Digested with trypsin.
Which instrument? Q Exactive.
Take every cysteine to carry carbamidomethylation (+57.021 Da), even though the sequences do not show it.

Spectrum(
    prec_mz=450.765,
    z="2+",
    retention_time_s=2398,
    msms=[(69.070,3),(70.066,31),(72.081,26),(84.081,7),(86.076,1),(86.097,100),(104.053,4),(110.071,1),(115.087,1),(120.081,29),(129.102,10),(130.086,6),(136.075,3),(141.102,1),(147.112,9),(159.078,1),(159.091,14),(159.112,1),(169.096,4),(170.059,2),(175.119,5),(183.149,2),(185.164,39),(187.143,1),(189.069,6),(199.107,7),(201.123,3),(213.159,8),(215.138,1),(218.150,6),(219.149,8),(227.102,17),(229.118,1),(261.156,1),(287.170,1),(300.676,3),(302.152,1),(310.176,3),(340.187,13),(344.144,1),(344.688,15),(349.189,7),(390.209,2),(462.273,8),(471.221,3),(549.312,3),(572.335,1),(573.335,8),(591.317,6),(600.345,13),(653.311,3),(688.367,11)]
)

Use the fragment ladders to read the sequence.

The precursor has m/z 450.765 and charge 2+, which gives a neutral mass of 899.515 Da.

The y-ion series, read from the C-terminus, with a start of 19.018 (water plus a proton):
y1 147.112: +128.094 = K
y2 218.150: +71.038 = A
y3 349.189: +131.039 = M
y4 462.273: +113.084 = L/I
y5 591.317: +129.044 = E
y6 688.367: +97.050 = P
Beyond the last y ion, up to the whole peptide (MH+): 212.16 = a gap consistent with L/I + V

That gives (212.16 Da)PELMAK; these steps do not settle the rest. L is written for L/I.

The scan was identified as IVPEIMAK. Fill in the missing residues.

212.16 Da is IV, whose residues add up to 212.152.
Calculated mass 899.515 Da; observed 899.515 Da.

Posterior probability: 0.99
Matched peaks: 147.112 = y(1), 218.150 = y(2), 349.189 = y(3), 462.273 = y(4), 591.317 = y(5), 688.367 = y(6), 344.688 = y(6)(2+), 213.159 = b(2), 129.102 = y(1)-H2O, 130.086 = y(1)-NH3, 201.123 = y(2)-NH3, 185.164 = a(2), 199.107 = internal-PE-CO, 227.102 = internal-PE, 340.187 = internal-PEI, 70.066 = imm. P, 72.081 = imm. V, 84.081 = imm. K-NH3, 86.097 = imm. L/I, 104.053 = imm. M